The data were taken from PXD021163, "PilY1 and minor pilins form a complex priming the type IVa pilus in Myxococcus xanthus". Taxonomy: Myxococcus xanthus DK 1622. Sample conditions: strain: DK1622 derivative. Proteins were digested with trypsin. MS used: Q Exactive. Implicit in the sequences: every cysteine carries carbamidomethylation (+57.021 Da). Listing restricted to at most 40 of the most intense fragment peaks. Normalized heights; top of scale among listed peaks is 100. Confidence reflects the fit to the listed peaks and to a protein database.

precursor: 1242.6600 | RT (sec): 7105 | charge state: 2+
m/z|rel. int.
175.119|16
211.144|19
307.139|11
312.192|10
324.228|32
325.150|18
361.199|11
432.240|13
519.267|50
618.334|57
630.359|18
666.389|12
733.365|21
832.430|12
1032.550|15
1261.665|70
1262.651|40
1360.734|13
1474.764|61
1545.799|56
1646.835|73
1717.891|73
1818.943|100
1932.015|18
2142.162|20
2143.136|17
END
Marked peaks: 175.119: y1, 211.144: int(PL), 312.192: int(TPL), 324.228: int(PLL), 325.150: b4-H2O, 361.199: y2, 432.240: y3, 519.267: y4, 618.334: y5, 666.389: b7, 733.365: y6, 832.430: y7, 1032.550: y9, 1261.665: y11, 1360.734: y12, 1474.764: y13, 1545.799: y14, 1646.835: y15, 1717.891: y16, 1818.943: y17, 1932.015: y18, 2142.162: y20
Sequences that fit:
* GPSTPLLTATANVTQSLVDVSAWR (0.50)
* GPSTPLITATANVTQSLVDVSAWR (0.50)
These differ only by I and L, which have the same mass.